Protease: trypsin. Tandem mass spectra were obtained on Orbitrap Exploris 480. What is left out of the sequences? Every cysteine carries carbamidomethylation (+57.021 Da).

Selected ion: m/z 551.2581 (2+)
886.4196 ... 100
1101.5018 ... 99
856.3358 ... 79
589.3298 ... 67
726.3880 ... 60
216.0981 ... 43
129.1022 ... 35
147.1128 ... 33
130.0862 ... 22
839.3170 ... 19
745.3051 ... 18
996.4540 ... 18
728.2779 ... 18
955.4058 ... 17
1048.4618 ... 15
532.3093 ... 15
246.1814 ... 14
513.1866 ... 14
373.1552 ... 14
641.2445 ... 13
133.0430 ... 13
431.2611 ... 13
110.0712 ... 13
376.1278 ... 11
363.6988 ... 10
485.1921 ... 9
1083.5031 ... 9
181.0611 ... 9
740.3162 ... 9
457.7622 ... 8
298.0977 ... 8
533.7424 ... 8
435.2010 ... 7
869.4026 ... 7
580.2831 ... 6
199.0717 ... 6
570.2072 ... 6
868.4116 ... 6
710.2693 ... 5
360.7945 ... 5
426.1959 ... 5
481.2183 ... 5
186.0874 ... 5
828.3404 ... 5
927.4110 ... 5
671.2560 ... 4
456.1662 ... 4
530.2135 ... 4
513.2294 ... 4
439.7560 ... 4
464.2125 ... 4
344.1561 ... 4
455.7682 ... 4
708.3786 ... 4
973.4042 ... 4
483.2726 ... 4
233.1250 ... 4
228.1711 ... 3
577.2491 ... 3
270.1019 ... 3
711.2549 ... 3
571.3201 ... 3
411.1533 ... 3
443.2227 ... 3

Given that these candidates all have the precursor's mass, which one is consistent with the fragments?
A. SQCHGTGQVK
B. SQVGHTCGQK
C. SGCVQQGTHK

Answer: A
In terms of matched b and y ions, the counts are 16 for A, 4 for B and 2 for C.

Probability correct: 0.99
Explained peaks: {"immonium H": 110.0712, "y1-18": 129.1022, "y1-17": 130.0862, "immonium C(cam)": 133.0430, "y1": 147.1128, "int(GQ)": 186.0874, "b2-17": 199.0717, "b2": 216.0981, "y2-18": 228.1711, "y2": 246.1814, "int(CH-28)": 270.1019, "int(CH)": 298.0977, "int(GTGQ)": 344.1561, "y7^2": 363.6988, "b3": 376.1278, "y4": 431.2611, "y8-17^2": 435.2010, "int(CHGT)": 456.1662, "a4": 485.1921, "b4": 513.1866, "y5": 532.3093, "b5": 570.2072, "y6-18": 571.3201, "y6": 589.3298, "b6": 671.2560, "y7-18": 708.3786, "b7-18": 710.2693, "b7-17": 711.2549, "y7": 726.3880, "b7": 728.2779, "a8": 828.3404, "b8-17": 839.3170, "b8": 856.3358, "y8-18": 868.4116, "y8": 886.4196, "a9": 927.4110, "b9": 955.4058}